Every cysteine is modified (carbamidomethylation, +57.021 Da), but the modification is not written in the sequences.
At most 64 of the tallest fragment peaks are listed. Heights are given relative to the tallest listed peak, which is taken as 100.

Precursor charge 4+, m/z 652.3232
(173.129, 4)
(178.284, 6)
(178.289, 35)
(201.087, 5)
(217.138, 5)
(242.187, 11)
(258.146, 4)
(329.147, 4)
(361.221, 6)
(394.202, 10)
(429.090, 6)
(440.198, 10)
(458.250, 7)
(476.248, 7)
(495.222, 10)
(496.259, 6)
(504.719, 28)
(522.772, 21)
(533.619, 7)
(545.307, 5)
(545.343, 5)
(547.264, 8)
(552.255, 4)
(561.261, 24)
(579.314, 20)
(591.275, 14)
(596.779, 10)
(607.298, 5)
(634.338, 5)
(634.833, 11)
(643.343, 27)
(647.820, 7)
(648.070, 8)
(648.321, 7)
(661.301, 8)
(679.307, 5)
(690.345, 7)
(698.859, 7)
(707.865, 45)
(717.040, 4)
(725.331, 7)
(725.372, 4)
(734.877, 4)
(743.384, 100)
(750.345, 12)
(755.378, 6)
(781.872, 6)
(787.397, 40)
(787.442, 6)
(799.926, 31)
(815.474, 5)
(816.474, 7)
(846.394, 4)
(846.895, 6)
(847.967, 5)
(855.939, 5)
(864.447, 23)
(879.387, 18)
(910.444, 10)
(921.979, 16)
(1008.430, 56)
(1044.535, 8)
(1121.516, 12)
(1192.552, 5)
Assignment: unidentified

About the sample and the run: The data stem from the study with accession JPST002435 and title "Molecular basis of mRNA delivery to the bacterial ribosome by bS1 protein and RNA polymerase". This one is from Escherichia coli. The sample: fraction: peptide SEC fraction 7. Protease for the digest: trypsin. Spectra were acquired by HCD fragmentation; the instrument was Orbitrap Fusion Lumos.